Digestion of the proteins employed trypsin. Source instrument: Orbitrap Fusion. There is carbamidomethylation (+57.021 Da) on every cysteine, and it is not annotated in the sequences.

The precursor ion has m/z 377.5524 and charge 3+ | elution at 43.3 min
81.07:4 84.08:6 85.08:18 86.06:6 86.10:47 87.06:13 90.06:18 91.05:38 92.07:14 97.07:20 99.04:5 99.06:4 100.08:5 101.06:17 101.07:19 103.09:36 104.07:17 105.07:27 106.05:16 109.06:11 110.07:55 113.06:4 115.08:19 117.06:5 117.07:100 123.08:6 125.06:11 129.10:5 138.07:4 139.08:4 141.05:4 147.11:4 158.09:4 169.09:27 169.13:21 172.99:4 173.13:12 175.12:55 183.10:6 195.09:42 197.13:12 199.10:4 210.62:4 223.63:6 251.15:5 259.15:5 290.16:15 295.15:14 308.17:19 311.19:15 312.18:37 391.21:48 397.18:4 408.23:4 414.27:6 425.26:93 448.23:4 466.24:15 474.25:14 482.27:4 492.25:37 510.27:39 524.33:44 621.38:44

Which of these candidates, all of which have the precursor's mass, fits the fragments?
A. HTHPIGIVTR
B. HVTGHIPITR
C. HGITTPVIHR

C - HGITTPVIHR. The b and y ions that match come to 1 for A, 1 for B and 9 for C.

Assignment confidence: high
Annotation:
425.26: y3
110.07: Imm-H
175.12: y1
391.21: b4-H2O
86.10: Imm-L/I
621.38: y5
524.33: y4
195.09: b2
510.27: b5
492.25: b5-H2O
312.18: y2
169.13: int. PV-CO
308.17: b3
290.16: b3-H2O
311.19: y5^2
295.15: y2-NH3
197.13: int. PV
251.15: int. IH
158.09: y1-NH3
408.23: y3-NH3
482.27: a5